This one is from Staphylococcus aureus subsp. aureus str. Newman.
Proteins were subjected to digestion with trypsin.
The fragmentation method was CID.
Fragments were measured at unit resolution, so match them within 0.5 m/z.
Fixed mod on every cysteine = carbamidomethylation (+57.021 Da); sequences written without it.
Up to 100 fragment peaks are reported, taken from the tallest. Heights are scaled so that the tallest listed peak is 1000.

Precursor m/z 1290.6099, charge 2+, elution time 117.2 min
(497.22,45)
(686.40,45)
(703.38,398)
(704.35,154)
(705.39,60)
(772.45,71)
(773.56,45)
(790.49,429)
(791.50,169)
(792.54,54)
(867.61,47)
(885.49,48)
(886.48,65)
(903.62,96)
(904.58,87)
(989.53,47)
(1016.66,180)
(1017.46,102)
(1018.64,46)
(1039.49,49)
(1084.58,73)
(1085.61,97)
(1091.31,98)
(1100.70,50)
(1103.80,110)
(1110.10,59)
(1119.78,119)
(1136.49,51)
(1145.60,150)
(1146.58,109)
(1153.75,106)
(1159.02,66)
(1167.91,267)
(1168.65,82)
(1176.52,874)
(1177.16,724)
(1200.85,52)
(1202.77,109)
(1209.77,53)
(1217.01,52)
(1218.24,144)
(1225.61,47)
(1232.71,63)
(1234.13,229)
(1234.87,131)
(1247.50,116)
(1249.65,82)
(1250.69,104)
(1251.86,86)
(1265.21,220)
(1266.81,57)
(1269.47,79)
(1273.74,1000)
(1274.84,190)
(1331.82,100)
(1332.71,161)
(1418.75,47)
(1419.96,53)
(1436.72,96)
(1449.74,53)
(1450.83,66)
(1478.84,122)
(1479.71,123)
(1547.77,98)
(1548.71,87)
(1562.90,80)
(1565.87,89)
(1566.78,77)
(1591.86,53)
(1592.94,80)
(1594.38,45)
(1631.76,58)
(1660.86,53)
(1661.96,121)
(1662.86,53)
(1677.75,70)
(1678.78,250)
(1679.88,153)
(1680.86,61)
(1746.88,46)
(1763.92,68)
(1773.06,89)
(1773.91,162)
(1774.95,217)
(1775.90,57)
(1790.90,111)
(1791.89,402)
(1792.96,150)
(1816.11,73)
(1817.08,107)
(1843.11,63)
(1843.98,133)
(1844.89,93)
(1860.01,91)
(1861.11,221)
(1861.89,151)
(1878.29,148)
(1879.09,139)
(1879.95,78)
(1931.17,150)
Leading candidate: NNGGGHLN(+0.98)HSLFWELLSPNSEEK (prob. 80%) / NN(+0.98)GGGHLNHSLFWELLSPNSEEK (prob. 10%)
Protein: Superoxide dismutase [Mn/Fe] 1 (sodA, P0A0J1) | Taxon: Staphylococcus aureus | Neutral mass: 2579.205 Da
Ions assigned, assuming the first:
686.40 y6-NH3
703.38 y6
704.35 y6 iso1
772.45 y7-H2O
790.49 y7
791.50 y7 iso1
886.48 y8-NH3
903.62 y8
989.53 b10
1016.66 y9
1084.58 b11-H2O
1085.61 b11-NH3
1091.31 y18^2+
1119.78 y19^2+
1145.60 y10
1146.58 y10 iso1
1176.52 y21^2+
1232.71 b12-NH3
1249.65 b12
1331.82 y11
1418.75 b13-NH3
1478.84 y12
1479.71 y12 iso1
1547.77 b14-NH3
1548.71 b14-NH3 iso1
1591.86 y13
1661.96 y14-NH3
1662.86 y14-NH3 iso1
1677.75 b15
1678.78 y14
1679.88 y14 iso1
1773.06 b16-H2O
1773.91 b16-NH3
1774.95 b16-NH3 iso1
1790.90 b16
1816.11 y15
1860.01 b17-H2O
1861.11 b17-NH3
1931.17 y16